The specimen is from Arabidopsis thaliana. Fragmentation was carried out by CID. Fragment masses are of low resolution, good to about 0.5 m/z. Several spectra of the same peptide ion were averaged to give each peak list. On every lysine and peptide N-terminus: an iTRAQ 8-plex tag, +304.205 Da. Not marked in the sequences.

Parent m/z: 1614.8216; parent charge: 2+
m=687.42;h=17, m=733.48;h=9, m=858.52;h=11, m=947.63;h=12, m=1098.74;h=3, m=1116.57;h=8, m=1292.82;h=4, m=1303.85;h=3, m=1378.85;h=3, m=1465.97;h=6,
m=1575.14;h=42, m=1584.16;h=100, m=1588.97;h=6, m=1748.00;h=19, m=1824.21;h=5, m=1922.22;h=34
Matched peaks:
- 687.42: y7
- 733.48: b6
- 947.63: b8 +TI
- 1292.82: b11 +MTL
- 1098.74: y11-NH3
- 1303.85: y26-H2O²⁺
Peptide call: AASAAGTIMTLSSW[+15.9949]ATSSVEEVASTGPGIR
Confidence: less likely, 35%
Not ruled out: AASAAGTIM[+15.9949]TLSSWATSSVEEVASTGPGIR, less likely, 25%
The fragments leave the site open.